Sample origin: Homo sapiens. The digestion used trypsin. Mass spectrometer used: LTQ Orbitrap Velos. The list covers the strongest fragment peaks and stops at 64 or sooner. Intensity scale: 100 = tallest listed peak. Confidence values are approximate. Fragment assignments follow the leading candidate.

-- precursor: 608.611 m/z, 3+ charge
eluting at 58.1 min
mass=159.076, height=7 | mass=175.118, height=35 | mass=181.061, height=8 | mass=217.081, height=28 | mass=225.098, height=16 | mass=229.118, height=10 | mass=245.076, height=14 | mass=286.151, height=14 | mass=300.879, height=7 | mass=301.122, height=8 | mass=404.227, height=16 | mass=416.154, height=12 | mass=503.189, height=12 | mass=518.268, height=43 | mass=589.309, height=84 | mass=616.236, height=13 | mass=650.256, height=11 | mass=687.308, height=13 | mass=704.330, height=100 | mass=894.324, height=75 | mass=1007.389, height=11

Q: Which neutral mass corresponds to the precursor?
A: 1822.811 Da, obtained as 3 × (m/z − 1.00728).

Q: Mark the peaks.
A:
- 175.118: y1
- 217.081: a2
- 225.098: int. SH
- 229.118: int. DL
- 245.076: b2
- 286.151: y2-NH3
- 404.227: y3
- 416.154: int. HYD
- 503.189: int. SHYD
- 518.268: y4
- 589.309: y5
- 616.236: b5
- 687.308: y6-NH3
- 704.330: y6
- 894.324: b7

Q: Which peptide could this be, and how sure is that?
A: DEFSHYDLLDANTQR
Match confidence: 99%

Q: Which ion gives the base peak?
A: The peak at m/z 704.330 belongs to y6, i.e. the last 6 residues (DANTQR), charge 1+.

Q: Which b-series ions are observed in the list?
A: b2, b5 and b7.